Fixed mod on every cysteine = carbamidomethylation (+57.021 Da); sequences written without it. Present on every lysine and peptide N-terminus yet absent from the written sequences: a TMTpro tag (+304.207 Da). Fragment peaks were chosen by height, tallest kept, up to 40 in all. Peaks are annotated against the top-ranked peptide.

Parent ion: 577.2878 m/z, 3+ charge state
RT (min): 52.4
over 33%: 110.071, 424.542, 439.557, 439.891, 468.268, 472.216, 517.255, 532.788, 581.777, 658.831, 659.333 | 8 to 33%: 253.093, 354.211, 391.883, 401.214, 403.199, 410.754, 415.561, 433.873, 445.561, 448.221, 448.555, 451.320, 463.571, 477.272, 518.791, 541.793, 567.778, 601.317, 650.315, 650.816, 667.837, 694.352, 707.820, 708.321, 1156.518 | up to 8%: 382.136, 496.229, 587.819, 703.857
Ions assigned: 110.07 -> immonium H | 253.09 -> internal-HD | 354.21 -> b3-H3PO4²⁺ | 382.14 -> internal-DEH | 403.20 -> b3²⁺ | 410.75 -> b4-H3PO4²⁺ | 468.27 -> b5-H3PO4²⁺ | 517.26 -> b5²⁺ | 532.79 -> b6-H3PO4²⁺ | 581.78 -> b6²⁺ | 601.32 -> b7-H3PO4²⁺ | 658.83 -> b8-H3PO4²⁺ | 659.33 -> b8-H3PO4²⁺ iso1 | 694.35 -> b9-H3PO4²⁺ | 707.82 -> b8²⁺ | 708.32 -> b8²⁺ iso1
Putative peptide: YRT[Phospho]IDEHDAII, probability 99%
Modified residues: phosphorylation on T3
Molecular formula: C67[13C]7H118N17[15N]2O26P
Monoisotopic mass: 1728.8409 Da
Explained intensity: 49%
Bond coverage: 4 of 10
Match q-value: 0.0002
Protein match: Porimin (TMEM123, Q8N131)
Residues: 198-208
Observed mass: 1728.842 Da

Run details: Derived from Homo sapiens. Sample details: strain: HEC-50B; material: cells; time: 12 days culture; extract: phosphopeptides (Fe-NTA enrichment); mixed conditions: wild type and MAPK14 knockout, 2D monolayer and 3D spheroid; fraction: 4. Peptides were generated by digestion with trypsin. For these measurements the instrument was Orbitrap Exploris 480 and fragmentation was done by HCD.